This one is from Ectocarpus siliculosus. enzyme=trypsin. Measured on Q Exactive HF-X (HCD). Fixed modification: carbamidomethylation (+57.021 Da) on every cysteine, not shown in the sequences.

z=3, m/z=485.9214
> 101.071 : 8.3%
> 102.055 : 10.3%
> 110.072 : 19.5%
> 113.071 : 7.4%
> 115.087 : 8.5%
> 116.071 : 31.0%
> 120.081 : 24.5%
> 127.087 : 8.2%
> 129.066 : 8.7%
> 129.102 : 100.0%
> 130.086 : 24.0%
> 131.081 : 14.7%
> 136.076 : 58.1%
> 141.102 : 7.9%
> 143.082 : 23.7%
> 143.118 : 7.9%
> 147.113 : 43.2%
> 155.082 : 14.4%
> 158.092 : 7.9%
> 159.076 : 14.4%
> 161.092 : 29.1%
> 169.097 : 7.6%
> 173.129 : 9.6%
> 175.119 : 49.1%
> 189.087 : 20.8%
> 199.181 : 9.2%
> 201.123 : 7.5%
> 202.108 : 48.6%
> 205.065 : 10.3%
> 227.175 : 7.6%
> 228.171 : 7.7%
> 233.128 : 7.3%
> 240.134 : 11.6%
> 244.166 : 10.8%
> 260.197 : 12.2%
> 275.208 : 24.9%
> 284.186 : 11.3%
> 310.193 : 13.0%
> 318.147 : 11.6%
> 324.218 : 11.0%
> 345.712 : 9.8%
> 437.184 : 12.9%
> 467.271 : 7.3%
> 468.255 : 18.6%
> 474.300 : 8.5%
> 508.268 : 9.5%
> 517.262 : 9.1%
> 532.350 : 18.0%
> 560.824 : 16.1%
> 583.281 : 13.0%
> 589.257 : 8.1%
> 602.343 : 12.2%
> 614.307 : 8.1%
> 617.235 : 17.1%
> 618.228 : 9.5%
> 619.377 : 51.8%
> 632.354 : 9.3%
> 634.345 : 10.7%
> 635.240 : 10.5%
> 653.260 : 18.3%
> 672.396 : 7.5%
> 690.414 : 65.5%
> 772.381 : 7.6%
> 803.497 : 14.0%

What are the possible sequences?
STM(+15.99)GPYIASGTVKK
Probability: 0.99

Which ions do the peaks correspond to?
147.11 y1 +K
275.21 y2 +K
532.35 y5 +GTV
619.38 y6 +S
310.19 y6++
690.41 y7 +A
345.71 y7++
803.50 y8 +I
560.82 y11++ +GPY
634.35 y12++ +M(+15.99)
189.09 b2 +ST
653.26 b6
129.10 y1-H2O
130.09 y1-NH3
602.34 y12-CH4SO++
161.09 a2
318.15 int GPY
136.08 immonium Y

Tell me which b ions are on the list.
b2 and b6.

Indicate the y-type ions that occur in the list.
y1, y2, y5, y6, y7, y8, y11 and y12.